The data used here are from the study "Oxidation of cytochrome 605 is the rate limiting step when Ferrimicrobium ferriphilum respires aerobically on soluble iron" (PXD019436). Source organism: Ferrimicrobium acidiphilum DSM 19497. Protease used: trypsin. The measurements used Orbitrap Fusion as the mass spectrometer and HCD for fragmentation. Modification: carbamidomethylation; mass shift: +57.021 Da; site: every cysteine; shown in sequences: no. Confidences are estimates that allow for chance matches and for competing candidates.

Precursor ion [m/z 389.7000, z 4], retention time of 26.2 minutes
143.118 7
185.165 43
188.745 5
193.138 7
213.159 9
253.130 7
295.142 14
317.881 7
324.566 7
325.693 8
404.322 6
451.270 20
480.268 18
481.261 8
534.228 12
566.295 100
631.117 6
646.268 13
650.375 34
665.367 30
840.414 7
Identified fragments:
mz,ion
650.375,y6
480.268,y4
534.228,b4
325.693,y6²⁺
253.130,y2
Leading candidate: FDRDMAGLGLARPH (strong, 85%); alternatively other (very weak, 15%)
Modified residues: none; Molecular formula: C67H106N22O19S; Theoretical neutral mass: 1554.7725 Da; Intensity explained: 22%; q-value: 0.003; From protein: L-cysteine:1D-myo-inositol 2-amino-2-deoxy-alpha-D-glucopyranoside ligase (mshC, A0A0D8FY50); Protein positions: 93-106; Organism: Ferrimicrobium acidiphilum; Neutral mass: 1554.771 Da; Termini: one end was not made by the enzyme; Residues whose order the peaks leave open: F1-D4, M5-L8, G9-L10, A11-R12, P13-H14